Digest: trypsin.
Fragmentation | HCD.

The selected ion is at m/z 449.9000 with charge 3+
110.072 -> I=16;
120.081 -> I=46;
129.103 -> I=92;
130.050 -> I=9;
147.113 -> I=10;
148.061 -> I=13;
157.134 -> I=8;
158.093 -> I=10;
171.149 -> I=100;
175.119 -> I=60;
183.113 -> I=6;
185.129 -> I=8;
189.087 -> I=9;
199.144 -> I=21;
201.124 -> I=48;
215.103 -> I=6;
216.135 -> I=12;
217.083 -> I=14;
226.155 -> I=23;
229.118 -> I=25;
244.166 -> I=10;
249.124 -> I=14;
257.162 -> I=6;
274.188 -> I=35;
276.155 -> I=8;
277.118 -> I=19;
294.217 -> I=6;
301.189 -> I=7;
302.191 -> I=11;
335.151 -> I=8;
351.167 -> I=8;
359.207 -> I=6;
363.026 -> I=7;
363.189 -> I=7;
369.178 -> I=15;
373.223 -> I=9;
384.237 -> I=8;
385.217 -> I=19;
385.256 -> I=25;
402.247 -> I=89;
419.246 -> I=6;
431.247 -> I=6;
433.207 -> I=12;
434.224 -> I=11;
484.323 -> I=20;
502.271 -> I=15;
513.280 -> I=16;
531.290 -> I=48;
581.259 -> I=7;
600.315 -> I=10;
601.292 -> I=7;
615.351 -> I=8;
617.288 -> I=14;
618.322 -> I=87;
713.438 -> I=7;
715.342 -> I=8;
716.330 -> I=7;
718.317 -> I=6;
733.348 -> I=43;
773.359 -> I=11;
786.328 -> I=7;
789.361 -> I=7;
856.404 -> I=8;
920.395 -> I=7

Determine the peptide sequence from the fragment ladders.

For precursor m/z 449.9000 and charge 3+: neutral mass 1346.678 Da.

y series, C-terminal end first, starting from the mass of water plus a proton (19.018):
y1 175.119: +156.101 = R
y2 274.188: +99.069 = V
y3 402.247: +128.059 = Q
y4 531.290: +129.043 = E
y5 618.322: +87.032 = S
y6 733.348: +115.026 = D
Remaining mass between the last y ion and MH+: 614.34 = unidentified residues

The b ions, taken from the N-terminus, build up from a proton (1.007):
b2 226.155: +225.148 = possibly K + P (order not shown)
b3 373.223: +147.068 = F
b4 502.271: +129.048 = E
b5 615.351: +113.080 = L/I

These steps get as far as {225.148}FELDSEQVR, leaving the gaps open. I and L are not distinguished.

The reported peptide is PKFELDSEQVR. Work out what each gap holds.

Gap 225.148 -> PK (225.148)
Total: 1346.683 Da calculated, 1346.678 Da from the precursor.

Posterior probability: 90%
Fragment annotation: 120.08 is F immonium | 158.09 is y1-NH3 | 175.12 is y1 | 189.09 is internal SE-CO | 201.12 is internal LD-CO | 217.08 is internal SE | 226.16 is b2 | 229.12 is internal LD | 249.12 is internal FE-CO | 257.16 is y2-NH3 | 274.19 is y2 | 277.12 is internal FE | 373.22 is b3 | 384.24 is y3-H2O | 385.22 is y3-NH3 | 402.25 is y3 | 502.27 is b4 | 513.28 is y4-H2O | 531.29 is y4 | 600.32 is y5-H2O | 601.29 is y5-NH3 | 615.35 is b5 | 618.32 is y5 | 715.34 is y6-H2O | 733.35 is y6